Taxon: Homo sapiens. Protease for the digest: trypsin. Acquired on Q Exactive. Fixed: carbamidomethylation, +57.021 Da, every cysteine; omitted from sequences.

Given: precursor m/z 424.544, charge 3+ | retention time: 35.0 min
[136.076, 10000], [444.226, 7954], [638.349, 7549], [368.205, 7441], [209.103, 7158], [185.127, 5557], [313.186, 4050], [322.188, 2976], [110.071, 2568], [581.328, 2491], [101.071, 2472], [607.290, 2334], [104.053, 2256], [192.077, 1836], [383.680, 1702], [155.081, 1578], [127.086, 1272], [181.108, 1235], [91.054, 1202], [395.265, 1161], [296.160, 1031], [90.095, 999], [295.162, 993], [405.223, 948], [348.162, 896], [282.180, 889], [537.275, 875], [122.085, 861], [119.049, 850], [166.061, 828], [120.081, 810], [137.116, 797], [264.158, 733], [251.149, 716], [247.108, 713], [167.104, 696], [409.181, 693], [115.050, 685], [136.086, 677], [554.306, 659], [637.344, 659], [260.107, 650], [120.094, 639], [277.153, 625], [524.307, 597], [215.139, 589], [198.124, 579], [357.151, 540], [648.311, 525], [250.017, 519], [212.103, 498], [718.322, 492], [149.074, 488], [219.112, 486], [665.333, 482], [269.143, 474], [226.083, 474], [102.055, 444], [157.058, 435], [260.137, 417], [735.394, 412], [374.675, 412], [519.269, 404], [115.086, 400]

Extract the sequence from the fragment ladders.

A neutral mass of 1270.610 Da follows from the precursor at m/z 424.544 with charge 3+.

Reading from the C-terminal end, the y series starts at water plus a proton (19.018):
y1 185.127: +166.109 = R(+10.01)
y2 313.186: +128.059 = Q
y3 444.226: +131.040 = M
y4 607.290: +163.064 = Y
From the final y ion to the full peptide (MH+): 664.33 = residues left unassigned

b ions: N-terminus first, starting mass one proton (1.007):
b2 209.103: +208.096 = tentatively A + H, order unknown
b3 322.188: +113.085 = L/I
b5 537.275: +215.087 = tentatively N + T, or Q + S, order unknown
b6 665.333: +128.058 = Q

Together the steps give <gap 208.096>L<gap 215.087>QYMQR[Label:13C(6)15N(4)], with each open stretch written as its mass. L is written for L/I.

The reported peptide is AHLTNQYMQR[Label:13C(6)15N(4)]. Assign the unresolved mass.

AH weighs 208.096, for the gap of 208.096.
TN weighs 215.091, for the gap of 215.087.
Whole peptide: calculated 1270.612 Da, measured 1270.610.

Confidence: 0.99
Marked peaks: 101.071 = Q immonium; 104.053 = M immonium; 110.071 = H immonium; 136.076 = Y immonium; 181.108 = a2; 185.127 = y1; 209.103 = b2; 215.139 = int LT; 251.149 = int HL; 260.107 = int MQ; 260.137 = b5-18^2; 269.143 = b5^2; 296.160 = y2-17; 313.186 = y2; 322.188 = b3; 405.223 = b4-18; 444.226 = y3; 519.269 = b5-18; 537.275 = b5; 607.290 = y4; 637.344 = a6; 648.311 = b6-17; 665.333 = b6; 718.322 = y5-17